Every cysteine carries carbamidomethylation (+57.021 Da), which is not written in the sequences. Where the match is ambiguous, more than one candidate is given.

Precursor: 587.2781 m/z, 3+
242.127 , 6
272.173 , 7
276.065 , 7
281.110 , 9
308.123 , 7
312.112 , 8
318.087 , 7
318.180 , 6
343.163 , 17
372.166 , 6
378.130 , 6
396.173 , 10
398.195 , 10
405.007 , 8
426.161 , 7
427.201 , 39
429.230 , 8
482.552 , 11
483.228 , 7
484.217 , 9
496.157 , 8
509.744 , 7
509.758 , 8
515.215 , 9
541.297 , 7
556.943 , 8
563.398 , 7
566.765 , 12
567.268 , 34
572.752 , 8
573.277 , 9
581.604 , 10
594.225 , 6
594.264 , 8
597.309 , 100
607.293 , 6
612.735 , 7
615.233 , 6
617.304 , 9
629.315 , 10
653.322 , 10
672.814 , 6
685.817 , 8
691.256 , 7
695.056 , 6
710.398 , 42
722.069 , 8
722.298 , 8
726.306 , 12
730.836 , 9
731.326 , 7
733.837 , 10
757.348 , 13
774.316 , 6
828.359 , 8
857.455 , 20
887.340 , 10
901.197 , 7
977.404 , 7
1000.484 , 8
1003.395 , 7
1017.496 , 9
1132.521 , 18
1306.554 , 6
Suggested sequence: WLNDVDCFLGLHDR
Assignment confidence: 0.99
Runners-up: n/a
PTMs: only the fixed ones
Chemical formula: C78H114N22O23S
Explained intensity: 46%
Protein: Importin-7 (IPO7, O95373)
Position in protein: 821-834
Species: Homo sapiens
Measured neutral mass: 1758.812 Da
Order not fixed by the main ion series: W1-L2, N3-V5, G10-L11, H12-R14
Interpreted peaks: {"y3": 427.201, "y5": 597.309, "y6": 710.398, "y7": 857.455, "y7++": 429.230, "y8": 1017.496, "y9": 1132.521, "y9++": 566.765, "y12++": 730.836, "y8-NH3": 1000.484, "y10-H2O++": 607.293, "b6-NH3": 726.306, "a2": 272.173, "parent-NH3+++": 581.604, "int DC": 276.065, "int FLG": 318.180, "int LND": 343.163}

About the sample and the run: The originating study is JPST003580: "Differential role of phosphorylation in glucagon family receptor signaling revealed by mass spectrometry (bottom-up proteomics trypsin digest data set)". Taxon: Homo sapiens. Conditions of this sample: strain: FreeStyle 293-F; material: cells; treatment: vehicle (DMSO); time: 10 min. Protease used: trypsin.